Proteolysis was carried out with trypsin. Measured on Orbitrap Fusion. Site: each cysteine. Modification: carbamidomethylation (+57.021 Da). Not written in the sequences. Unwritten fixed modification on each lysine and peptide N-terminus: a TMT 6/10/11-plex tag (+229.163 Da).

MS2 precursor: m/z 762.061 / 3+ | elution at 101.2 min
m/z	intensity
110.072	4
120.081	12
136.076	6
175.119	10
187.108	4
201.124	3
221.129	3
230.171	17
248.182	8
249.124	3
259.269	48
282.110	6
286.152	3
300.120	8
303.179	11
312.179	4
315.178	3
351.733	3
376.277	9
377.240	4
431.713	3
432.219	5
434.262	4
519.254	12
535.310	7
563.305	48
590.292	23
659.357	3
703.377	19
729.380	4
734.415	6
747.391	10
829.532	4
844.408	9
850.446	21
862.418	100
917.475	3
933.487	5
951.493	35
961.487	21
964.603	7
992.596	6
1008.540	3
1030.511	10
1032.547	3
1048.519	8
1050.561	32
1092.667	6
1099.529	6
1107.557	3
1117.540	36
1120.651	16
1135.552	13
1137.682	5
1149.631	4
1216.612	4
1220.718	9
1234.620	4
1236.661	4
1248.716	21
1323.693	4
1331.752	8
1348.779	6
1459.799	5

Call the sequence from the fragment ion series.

Precursor: m/z 762.061; charge: 3+; neutral mass: 2283.161 Da.

The y ladder begins at 19.018 (water plus a proton) and is read from the C-terminus:
y1 175.119: +156.101 = R
y 303.179: +128.060 = perhaps Q, or A + G (order unknown)
y 432.219: +129.040 = E
y 519.254: +87.035 = S
y 590.292: +71.038 = A
y 703.377: +113.085 = L/I
y 850.446: +147.069 = F
y 951.493: +101.047 = T
y 1050.561: +99.068 = V
y 1149.631: +99.070 = V
y 1236.661: +87.030 = S
y 1323.693: +87.032 = S
Last y ion to MH+: 960.48 = an unread stretch

b ladder, starting at 1.007 for a proton, read from the N-terminus:
b1 377.240: +376.233 = F with the terminal +229.16
b2 434.262: +57.022 = G
b3 563.305: +129.043 = E
b5 747.391: +184.086 = perhaps P + S (order unknown)
b6 862.418: +115.027 = D
b7 961.487: +99.069 = V
b8 1048.519: +87.032 = S
b9 1135.552: +87.033 = S
b10 1234.620: +99.068 = V

These singly charged ions give only part of the sequence: FGE[gap 184.086]DVSSVVTFLASE[gap 128.060]R. L = Leu or Ile.

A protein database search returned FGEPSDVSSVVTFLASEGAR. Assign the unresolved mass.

Gap 184.086 -> PS (184.085)
Gap 128.060 -> GA (128.059)
The peptide's calculated mass is 2283.159 Da.

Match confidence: near certain
Ion assignments: {"120.081": "Imm-F", "175.119": "y1+", "187.108": "VS internal", "201.124": "VT internal", "221.129": "TF-CO internal", "230.171": "whole tag", "249.124": "TF internal", "282.110": "PSD-H2O internal", "286.152": "y3-NH3+", "300.120": "PSD internal", "303.179": "y3+", "377.240": "b1+", "432.219": "y4+", "434.262": "b2+", "519.254": "y5+", "535.310": "a3+", "563.305": "b3+", "590.292": "y6+", "703.377": "y7+", "729.380": "b5-H2O+", "747.391": "b5+", "844.408": "b6-H2O+", "850.446": "y8+", "862.418": "b6+", "933.487": "y9-H2O+", "951.493": "y9+", "961.487": "b7+", "1030.511": "b8-H2O+", "1032.547": "y10-H2O+", "1048.519": "b8+", "1050.561": "y10+", "1107.557": "a9+", "1117.540": "b9-H2O+", "1135.552": "b9+", "1149.631": "y11+", "1216.612": "b10-H2O+", "1234.620": "b10+", "1236.661": "y12+", "1323.693": "y13+"}